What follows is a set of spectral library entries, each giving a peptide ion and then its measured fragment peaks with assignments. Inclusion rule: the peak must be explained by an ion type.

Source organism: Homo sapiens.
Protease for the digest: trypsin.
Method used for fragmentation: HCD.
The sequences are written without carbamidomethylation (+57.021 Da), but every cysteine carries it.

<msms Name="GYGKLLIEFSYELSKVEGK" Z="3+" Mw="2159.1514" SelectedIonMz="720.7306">
<mz_values>120.08 129.10 130.09 136.08 147.11 186.12 193.10 199.18 204.14 215.14 216.14 221.09 223.11 227.18 235.11 243.14 251.10 265.12 293.12 299.21 315.17 333.18 356.22 380.15 380.73 388.20 390.21 406.21 412.30 428.29 432.25 436.25 437.76 444.25 445.25 491.30 493.23 501.28 519.30 526.79 560.34 570.31 604.38 629.36 632.38 643.84 644.34 647.38 708.36 708.86 715.06 745.47 760.46 764.90 821.46 871.49 874.51 877.99 889.51 970.55 1021.59 1052.57 1090.60 1108.62 1122.59 1139.61 1286.66 1400.71 1415.70 1528.80 1529.81</mz_values>
<intensity_values>69.9 77.1 4.2 100.0 11.2 62.9 66.3 18.0 67.4 4.4 17.6 17.4 25.5 21.2 4.4 18.5 10.0 4.7 15.0 4.4 15.7 21.4 3.8 9.8 7.7 10.0 3.9 12.3 7.8 3.4 32.5 3.6 8.4 5.0 12.6 4.2 4.4 16.6 36.9 17.0 23.5 13.8 4.9 4.5 41.0 23.0 23.4 75.1 10.8 12.6 4.2 43.2 74.4 8.4 16.6 17.9 55.0 24.9 72.7 22.3 17.3 46.4 16.2 22.8 3.4 38.7 16.6 10.2 10.1 3.5 4.1</intensity_values>
<annotation>"imm F" "y(1)-H2O+" "y(1)-NH3+" "imm Y" "y(1)+" "y(2)-H2O+" "a(2)+" "int(LL-CO)" "y(2)+" "int(IE-CO)" "int(SK)" "b(2)+" "int(SY-CO)" "int(LL)" "int(FS)" "int(IE)" "int(SY)" "int(YE-CO)" "int(YE)" "int(GKL)" "y(3)-H2O+" "y(3)+" "int(LIE)" "int(SYE)" "y(7)++" "b(4)-H2O+" "int(IEF)" "b(4)+" "int(GKLL)" "int(LSKV)" "y(4)+" "y(8)-H2O++" "b(8)++" "int(SKVE)" "y(8)++" "a(5)+" "int(SYEL)" "b(5)-H2O+" "b(5)+" "y(9)++" "y(5)+" "y(10)++" "a(6)+" "y(6)-H2O+" "b(6)+" "y(11)++" "y(11)++ 13C" "y(6)+" "y(12)++" "y(12)++ 13C" "prec-NH3+++" "b(7)+" "y(7)+" "y(13)++" "y(14)++" "y(8)-H2O+" "b(8)+" "y(15)++" "y(8)+" "y(17)++" "b(9)+" "y(9)+" "b(10)-H2O+" "b(10)+" "y(10)-NH3+" "y(10)+" "y(11)+" "b(12)+" "y(12)+" "y(13)+" "y(13)+ 13C"</annotation>
</msms>
Estimated probability: 0.99

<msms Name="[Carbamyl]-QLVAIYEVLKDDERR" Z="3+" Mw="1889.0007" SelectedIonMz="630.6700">
<mz_values>136.08 144.08 157.13 158.09 172.07 175.12 185.13 185.16 213.16 242.19 268.13 284.20 285.16 293.11 331.22 367.20 392.18 460.26 515.78 575.29 661.84 662.34 718.38 744.89 753.90 794.92 801.39 803.43 859.98</mz_values>
<intensity_values>33.5 27.2 10.1 4.4 94.7 77.7 6.4 5.0 4.0 6.6 7.3 7.9 46.8 16.5 19.8 9.8 4.7 7.0 7.3 16.2 27.5 36.2 25.1 8.0 100.0 6.5 7.2 44.6 31.2</intensity_values>
<annotation>"imm Y" "a(1)+" "int(AI-CO)" "y(1)-NH3+" "b(1)+" "y(1)+" "int(AI)" "int(LV-CO)" "int(LV)" "int(LK)" "b(2)-NH3+" "int(LVA)" "b(2)+" "int(YE)" "y(2)+" "b(3)-NH3+" "int(YEV)" "y(3)+" "y(8)++" "y(4)+" "y(10)++" "y(10)++ 13C" "y(11)++" "y(12)-H2O++" "y(12)++" "y(13)-NH3++" "y(6)-NH3+" "y(13)++" "y(14)++"</annotation>
</msms>
Estimated probability: 0.90

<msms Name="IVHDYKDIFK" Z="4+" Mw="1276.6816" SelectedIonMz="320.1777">
<mz_values>110.07 120.08 129.10 130.09 136.08 147.11 201.12 209.14 229.12 237.13 253.09 294.18 352.16 355.85 388.88 407.23 407.27 522.22 522.29 533.27 650.39</mz_values>
<intensity_values>40.5 36.1 100.0 33.9 25.7 30.2 4.4 7.3 6.0 49.9 57.0 45.9 58.3 9.1 8.4 7.9 12.8 7.3 36.1 30.1 16.2</intensity_values>
<annotation>"imm H" "imm F" "y(1)-H2O+" "y(1)-NH3+" "imm Y" "y(1)+" "int(DI-CO)" "int(VH-CO)" "int(DI)" "int(VH)" "int(HD)" "y(2)+" "int(VHD)" "y(8)+++" "y(9)+++" "y(6)++" "y(3)+" "int(DYKD)" "y(4)+" "y(8)++" "y(5)+"</annotation>
</msms>
Estimated probability: 0.99

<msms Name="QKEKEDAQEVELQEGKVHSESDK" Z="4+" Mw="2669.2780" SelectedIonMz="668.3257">
<mz_values>101.07 102.06 110.07 129.10 130.09 147.11 186.12 200.10 201.12 229.12 239.15 240.13 242.15 258.11 258.14 262.14 349.17 369.18 387.19 406.20 406.70 415.20 470.23 470.72 493.75 528.93 534.75 535.25 543.76 549.27 558.27 565.25 584.28 584.78 613.29 613.79 622.30 626.32 648.81 649.30 664.07 664.32 678.84 702.30 705.35 734.36 741.34 743.36 769.37 792.90 801.37 805.38 812.38 848.41 857.42 912.94 913.43 921.44 940.44 957.46 986.49 1069.48 1115.53</mz_values>
<intensity_values>14.1 12.7 3.5 83.3 11.4 19.0 4.9 4.7 5.8 8.1 9.9 38.6 4.9 4.9 4.7 4.0 9.4 9.2 4.2 7.2 4.1 9.5 9.4 10.6 11.1 4.8 13.6 20.2 4.6 5.2 10.2 13.7 8.2 9.1 7.9 17.3 15.0 9.7 6.8 7.3 100.0 99.6 29.8 15.2 3.6 12.9 5.6 47.2 3.9 32.5 11.8 3.9 5.6 10.6 26.4 4.3 6.0 6.0 5.4 3.6 9.2 7.9 6.7</intensity_values>
<annotation>"a(1)+" "imm E" "imm H" "y(1)-H2O+" "y(1)-NH3+" "y(1)+" "int(GK)" "int(AQ)" "int(EV-CO)" "int(EV)" "b(2)-H2O+" "b(2)-NH3+" "int(LQ)" "int(QE)" "int(KE)" "y(2)+" "y(3)+" "b(3)-NH3+" "int(EKE)" "b(7)-H2O++" "b(7)-NH3++" "b(7)++" "b(8)-H2O++" "b(8)-NH3++" "y(9)++" "y(14)+++" "b(9)-H2O++" "b(9)-NH3++" "b(9)++" "y(10)-H2O++" "y(10)++" "y(5)+" "b(10)-H2O++" "b(10)-NH3++" "y(11)-H2O++" "y(11)-NH3++" "y(11)++" "b(5)-NH3+" "b(11)-H2O++" "b(11)-NH3++" "prec-NH3++++" "prec-NH3++++ 13C" "y(12)++" "y(6)+" "b(12)-H2O++" "y(13)-H2O++" "b(6)-NH3+" "y(13)++" "b(13)-H2O++" "y(14)++" "y(7)+" "y(21)+++" "b(7)-NH3+" "y(15)-H2O++" "y(15)++" "y(16)-NH3++" "y(16)-NH3++ 13C" "y(16)++" "b(8)-NH3+" "b(8)+" "y(9)+" "b(9)-NH3+" "y(10)+"</annotation>
</msms>
Estimated probability: 0.99

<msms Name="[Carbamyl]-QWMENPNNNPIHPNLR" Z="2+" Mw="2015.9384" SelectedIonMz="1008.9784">
<mz_values>110.07 172.07 175.12 288.20 341.12 348.21 358.15 440.19 447.17 482.28 489.19 499.30 561.22 634.83 636.36 846.50 960.53 1074.58 1285.68</mz_values>
<intensity_values>6.5 38.0 12.4 4.2 5.4 4.5 37.1 9.1 7.5 8.1 8.5 100.0 7.1 5.6 37.4 32.1 5.6 7.5 31.8</intensity_values>
<annotation>"imm H" "b(1)+" "y(1)+" "y(2)+" "b(2)-NH3+" "int(PIH)" "b(2)+" "int(NPNN)" "int(WME)" "y(4)-NH3+" "b(3)+" "y(4)+" "int(WMEN)" "y(11)-NH3++" "y(5)+" "y(7)+" "y(8)+" "y(9)+" "y(11)+"</annotation>
</msms>
Estimated probability: 0.99